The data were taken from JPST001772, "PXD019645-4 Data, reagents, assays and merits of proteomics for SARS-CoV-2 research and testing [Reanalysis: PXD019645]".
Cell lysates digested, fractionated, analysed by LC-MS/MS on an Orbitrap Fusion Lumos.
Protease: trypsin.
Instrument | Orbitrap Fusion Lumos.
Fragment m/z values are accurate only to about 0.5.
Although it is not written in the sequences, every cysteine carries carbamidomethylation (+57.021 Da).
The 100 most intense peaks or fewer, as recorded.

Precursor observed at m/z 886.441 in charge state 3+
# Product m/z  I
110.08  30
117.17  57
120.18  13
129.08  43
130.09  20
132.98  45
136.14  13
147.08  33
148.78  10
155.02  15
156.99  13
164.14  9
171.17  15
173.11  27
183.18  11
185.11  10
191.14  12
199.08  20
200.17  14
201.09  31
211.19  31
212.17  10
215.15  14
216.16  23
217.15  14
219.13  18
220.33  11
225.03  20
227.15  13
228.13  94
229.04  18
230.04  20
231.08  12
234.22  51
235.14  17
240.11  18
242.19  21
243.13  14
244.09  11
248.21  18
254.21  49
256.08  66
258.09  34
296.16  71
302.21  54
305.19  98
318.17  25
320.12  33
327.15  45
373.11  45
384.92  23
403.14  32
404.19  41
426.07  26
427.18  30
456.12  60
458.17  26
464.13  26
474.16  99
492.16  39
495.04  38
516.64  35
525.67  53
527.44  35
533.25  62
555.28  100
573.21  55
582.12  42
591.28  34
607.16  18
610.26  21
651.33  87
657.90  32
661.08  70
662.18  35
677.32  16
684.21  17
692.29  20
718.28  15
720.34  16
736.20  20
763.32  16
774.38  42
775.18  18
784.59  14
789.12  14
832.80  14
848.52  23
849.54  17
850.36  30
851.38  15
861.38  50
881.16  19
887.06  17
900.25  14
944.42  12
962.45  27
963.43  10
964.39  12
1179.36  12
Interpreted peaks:
147.08 y1
234.22 y2
305.19 y3
404.19 y4
533.25 y5
774.38 y7
861.38 y8
962.45 y9
228.13 b2
651.33 b6
964.39 b9
848.52 b15^2+
129.08 y1-H2O
944.42 y9-H2O
720.34 a7
110.08 imm(H)
963.43 y9 iso1
Possible sequences:
* VQASHKPSEILECSETSLQEVASK [99%]
Mods: only the fixed ones
Elemental formula: C111H185N31O42S
Monoisotopic mass: 2656.3014 Da
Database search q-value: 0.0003
Order not fixed by the main ion series: V1-Q2, A3-K6, P7-E9, I10-E15, L18-Q19